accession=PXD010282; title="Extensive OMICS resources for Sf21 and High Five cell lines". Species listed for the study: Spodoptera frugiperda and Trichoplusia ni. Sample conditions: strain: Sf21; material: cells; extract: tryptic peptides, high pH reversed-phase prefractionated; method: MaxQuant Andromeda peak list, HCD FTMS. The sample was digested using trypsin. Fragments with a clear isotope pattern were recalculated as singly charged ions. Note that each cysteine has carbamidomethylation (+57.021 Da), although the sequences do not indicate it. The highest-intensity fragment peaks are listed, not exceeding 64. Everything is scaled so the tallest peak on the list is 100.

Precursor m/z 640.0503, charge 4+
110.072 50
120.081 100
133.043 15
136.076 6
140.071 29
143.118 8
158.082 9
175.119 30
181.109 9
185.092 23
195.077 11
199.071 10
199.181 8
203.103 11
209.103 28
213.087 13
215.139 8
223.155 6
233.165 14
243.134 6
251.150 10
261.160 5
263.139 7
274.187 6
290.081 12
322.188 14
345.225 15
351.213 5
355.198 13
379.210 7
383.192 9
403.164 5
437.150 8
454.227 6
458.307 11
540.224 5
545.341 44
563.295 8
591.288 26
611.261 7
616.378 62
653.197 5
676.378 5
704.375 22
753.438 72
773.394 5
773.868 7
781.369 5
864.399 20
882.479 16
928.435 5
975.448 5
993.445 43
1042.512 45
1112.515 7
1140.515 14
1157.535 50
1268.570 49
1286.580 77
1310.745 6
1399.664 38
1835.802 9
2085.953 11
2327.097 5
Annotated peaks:
m/z 175.119: y1 +R
m/z 274.187: y2 +V
m/z 345.225: y3 +A
m/z 458.307: y4 +L
m/z 545.341: y5 +S
m/z 616.378: y6 +A
m/z 753.438: y7 +H
m/z 882.479: y8 +E
m/z 1042.512: y9 +C
m/z 1157.535: y10 +D
m/z 1286.580: y11 +E
m/z 1399.664: y12 +I
m/z 773.868: y13++ +F
m/z 1835.802: y15 +CE
m/z 2085.953: y17 +HL
m/z 2327.097: y20 +GLA
m/z 1268.570: y11-H2O
m/z 213.087: b2-H2O
m/z 383.192: b4-H2O
m/z 454.227: b5-H2O
m/z 591.288: b6-H2O
m/z 704.375: b7-H2O
m/z 864.399: b8-H2O
m/z 993.445: b9-H2O
m/z 1140.515: b10-H2O
m/z 203.103: a2
m/z 181.109: internal-AH-CO
m/z 209.103: internal-AH
m/z 215.139: internal-IE-CO
m/z 223.155: internal-HL-CO
m/z 233.165: internal-FI-CO
m/z 243.134: internal-IE
m/z 251.150: internal-HL
m/z 261.160: internal-FI
m/z 290.081: internal-CE
m/z 322.188: internal-LAH
m/z 379.210: internal-GLAH
m/z 403.164: internal-LCE
m/z 437.150: internal-CEF
m/z 540.224: internal-HLCE
m/z 110.072: immonium H
m/z 120.081: immonium F
m/z 133.043: immonium C(cam)
First choice: ETGLAHLCEFIEDCEHASLAVR, probability 0.99
Elemental formula: C108H169N31O37S2; Monoisotopic mass: 2556.1737 Da; Precursor error: -0.6 ppm; Intensity explained: 84%; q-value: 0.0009; Order not shown by the fragments: E1-T2, G3-A5, H6-L7, C8-E9